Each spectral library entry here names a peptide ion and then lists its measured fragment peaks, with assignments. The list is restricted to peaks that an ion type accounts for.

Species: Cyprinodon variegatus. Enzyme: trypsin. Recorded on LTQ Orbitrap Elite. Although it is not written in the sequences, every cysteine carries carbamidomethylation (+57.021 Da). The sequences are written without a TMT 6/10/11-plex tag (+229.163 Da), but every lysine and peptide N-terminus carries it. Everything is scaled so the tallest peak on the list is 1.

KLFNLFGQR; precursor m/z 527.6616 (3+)
230.171/1.000 = tag ion
961.624/0.755 = b4
175.119/0.501 = y1
120.081/0.334 = F immonium
424.293/0.183 = b3^2
507.267/0.171 = y4
350.758/0.155 = b2^2
994.545/0.151 = y8
620.354/0.146 = y5
294.217/0.107 = b1^2
158.093/0.095 = y1-NH3
Estimated confidence: 99%

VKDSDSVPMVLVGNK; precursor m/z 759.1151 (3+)
1003.581/1.000 = b5
1090.612/0.788 = b6
1189.674/0.751 = b7
1161.691/0.712 = a7
547.339/0.498 = y3
230.170/0.379 = tag ion
646.407/0.373 = y4
801.524/0.260 = b3
1286.734/0.238 = b8
229.100/0.238 = internal PM
328.169/0.184 = internal VPM
376.276/0.156 = y1
201.106/0.104 = internal PM-CO
858.560/0.097 = y6
536.804/0.079 = b6-H2O^2
490.319/0.074 = y2
1086.654/0.069 = y8
989.596/0.041 = y7
1171.672/0.037 = b7-H2O
1072.599/0.034 = b6-H2O
441.251/0.032 = internal PMVL
301.244/0.026 = a1
185.165/0.024 = internal VL-CO
213.160/0.022 = internal VL
686.493/0.021 = b2
Estimated confidence: 99%

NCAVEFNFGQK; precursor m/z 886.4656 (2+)
230.170/1.000 = tag ion
575.281/0.538 = b3
504.243/0.369 = b2
547.287/0.365 = a3
476.249/0.322 = a2
803.394/0.313 = b5
376.275/0.272 = y1
674.348/0.264 = b4
344.213/0.255 = b1
1064.501/0.213 = b7
561.358/0.198 = y3
708.422/0.165 = y4
646.354/0.146 = a4
316.219/0.138 = a1
969.532/0.130 = y6
775.399/0.127 = a5
950.456/0.120 = b6
120.081/0.085 = F immonium
504.337/0.077 = y2
Estimated confidence: 99%

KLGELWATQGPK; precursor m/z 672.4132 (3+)
886.578/1.000 = b4
999.656/0.500 = b5
230.170/0.476 = tag ion
858.577/0.463 = a4
530.350/0.394 = y3
1157.747/0.272 = a6
1256.778/0.228 = b7
159.092/0.220 = W immonium
473.329/0.213 = y2
1185.740/0.197 = b6
376.275/0.157 = y1
759.455/0.126 = y5
641.381/0.092 = y4-NH3
658.409/0.087 = y4
587.425/0.084 = b1
830.486/0.063 = y6
379.270/0.041 = b3^2
294.218/0.040 = b1^2
237.167/0.039 = y2^2
666.411/0.024 = parent-H2O^3
Estimated confidence: 99%